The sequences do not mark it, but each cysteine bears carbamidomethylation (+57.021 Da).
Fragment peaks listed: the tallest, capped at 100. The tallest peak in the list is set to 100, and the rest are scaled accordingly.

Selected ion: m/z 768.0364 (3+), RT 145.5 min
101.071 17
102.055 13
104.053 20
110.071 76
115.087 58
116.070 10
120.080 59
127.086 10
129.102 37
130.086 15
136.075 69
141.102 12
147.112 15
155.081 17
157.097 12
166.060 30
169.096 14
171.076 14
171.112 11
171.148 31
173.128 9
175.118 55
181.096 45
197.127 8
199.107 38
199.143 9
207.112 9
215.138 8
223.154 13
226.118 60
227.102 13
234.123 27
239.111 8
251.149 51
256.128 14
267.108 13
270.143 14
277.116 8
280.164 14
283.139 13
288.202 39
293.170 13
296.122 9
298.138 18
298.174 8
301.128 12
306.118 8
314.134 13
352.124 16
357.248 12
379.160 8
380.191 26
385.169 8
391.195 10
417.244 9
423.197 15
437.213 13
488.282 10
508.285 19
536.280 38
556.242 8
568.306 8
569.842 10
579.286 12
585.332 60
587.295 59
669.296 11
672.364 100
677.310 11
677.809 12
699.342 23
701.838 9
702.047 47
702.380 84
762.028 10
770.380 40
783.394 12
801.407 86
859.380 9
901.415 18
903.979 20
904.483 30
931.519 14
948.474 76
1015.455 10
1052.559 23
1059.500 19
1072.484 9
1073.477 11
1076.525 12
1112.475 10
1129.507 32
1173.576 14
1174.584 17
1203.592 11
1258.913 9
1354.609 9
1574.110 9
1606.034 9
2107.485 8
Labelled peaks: y1 175.118; y2 288.202; y3 417.244; y4 488.282; y5 585.332; y5^2 293.170; y6 672.364; y7 801.407; y8 948.474; y9 1076.525; y10 1173.576; y10^2 587.295; b2 251.149; b3 380.191; b4 437.213; b5 536.280; b6 699.342; b7 770.380; b8 901.415; b9 1015.455; b10 1072.484; b11 1129.507; b13 1354.609; b13^2 677.809; b16^2 859.380; y5-NH3 568.306; y7-H2O 783.394; y9-NH3 1059.500; b11-NH3 1112.475; b13-NH3^2 669.296; a2 223.154; a5 508.285; precursor-H2O^3 762.028; int. GP-CO 127.086; int. GV-CO 129.102; int. PA-CO 141.102; int. GP 155.081; int. GV 157.097; int. PA 169.096; int. PQ 226.118; int. HE-CO 239.111; int. SPA 256.128; int. HE 267.108; int. FE 277.116; int. GPQ 283.139; int. ESP-H2O 296.122; int. PAE 298.138; int. ESP 314.134; int. ESPA 385.169; int. GVYA 391.195; int. HEGV 423.197; imm. Q 101.071; imm. E 102.055; imm. M 104.053; imm. H 110.071; imm. F 120.080; imm. Y 136.075; y10+i 1174.584
Top hit: IHEGVYAMNGGPQFESPAELR
Match probability: 0.99
Mods: none; Elemental formula: C101H152N28O32S; Theoretical neutral mass: 2301.0848 Da; Explained intensity: 66%; Bond coverage: 19 of 20; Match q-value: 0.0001; Protein's organism: Brugia malayi; Stretches of unproven order: I1-H2

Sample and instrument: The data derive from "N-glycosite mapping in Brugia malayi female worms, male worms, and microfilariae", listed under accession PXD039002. Taxon: Brugia malayi. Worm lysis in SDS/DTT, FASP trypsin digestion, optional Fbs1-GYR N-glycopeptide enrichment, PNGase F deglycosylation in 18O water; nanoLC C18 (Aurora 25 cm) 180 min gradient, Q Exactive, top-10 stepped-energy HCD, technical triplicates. The sample was digested using trypsin. The instrument in this experiment was Q Exactive.